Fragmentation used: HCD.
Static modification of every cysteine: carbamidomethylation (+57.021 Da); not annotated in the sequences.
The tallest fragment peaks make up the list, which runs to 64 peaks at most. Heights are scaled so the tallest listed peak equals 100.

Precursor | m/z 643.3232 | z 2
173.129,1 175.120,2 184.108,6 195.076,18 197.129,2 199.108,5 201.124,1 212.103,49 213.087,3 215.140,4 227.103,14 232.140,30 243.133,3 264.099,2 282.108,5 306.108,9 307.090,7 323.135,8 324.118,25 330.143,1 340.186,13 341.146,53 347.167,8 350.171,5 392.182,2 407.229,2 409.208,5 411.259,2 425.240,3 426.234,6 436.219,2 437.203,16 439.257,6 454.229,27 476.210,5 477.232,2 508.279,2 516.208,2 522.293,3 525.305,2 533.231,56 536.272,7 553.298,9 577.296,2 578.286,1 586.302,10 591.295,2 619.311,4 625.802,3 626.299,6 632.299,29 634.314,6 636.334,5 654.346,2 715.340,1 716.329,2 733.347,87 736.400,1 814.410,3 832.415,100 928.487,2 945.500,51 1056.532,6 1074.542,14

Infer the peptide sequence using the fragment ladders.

A precursor at m/z 643.3232 with charge 2+ means a neutral mass of 1284.632 Da.

The y-ion series, read from the C-terminus, with a start of 19.018 (water plus a proton):
y1 175.120: +156.102 = R
y2 232.140: +57.020 = G
y3 347.167: +115.027 = D
y4 476.210: +129.043 = E
y5 533.231: +57.021 = G
y6 632.299: +99.068 = V
y7 733.347: +101.048 = T
y8 832.415: +99.068 = V
y9 945.500: +113.085 = L/I
y10 1074.542: +129.042 = E
From the final y ion to the whole peptide (MH+): 211.10 = perhaps N + P (order unknown)

b series, N-terminal residue first, counted from a proton (1.007):
b2 212.103: +211.096 = perhaps N + P (order unknown)
b3 341.146: +129.043 = E
b4 454.229: +113.083 = L/I
b5 553.298: +99.069 = V
b6 654.346: +101.048 = T

Result: {211.096}ELVTVGEDGR, incomplete where a mass is shown. L is written for L/I.

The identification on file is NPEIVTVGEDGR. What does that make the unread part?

211.096 Da is NP, whose residues add up to 211.096.
Whole peptide: calculated 1284.631 Da, measured 1284.632.

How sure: very high, 99%
Matched peaks:
832.415	y8
733.347	y7
533.231	y5
341.146	b3
945.500	y9
212.103	b2
232.140	y2
632.299	y6
454.229	b4
324.118	b3-NH3
195.076	b2-NH3
437.203	b4-NH3
1074.542	y10
227.103	PE internal
340.186	PEI internal
586.302	y11++
553.298	b5
323.135	b3-H2O
347.167	y3
536.272	b5-NH3
426.234	a4
634.314	prec-H2O++
439.257	PEIV internal
1056.532	y10-H2O
184.108	a2
636.334	b6-H2O
476.210	y4
199.108	PE-CO internal
215.140	EI-CO internal
814.410	y8-H2O
243.133	EI internal
436.219	b4-H2O
654.346	b6
525.305	a5
516.208	y5-NH3
175.120	y1
577.296	y11-H2O++
173.129	VT-CO internal
715.340	y7-H2O
201.124	VT internal
330.143	y3-NH3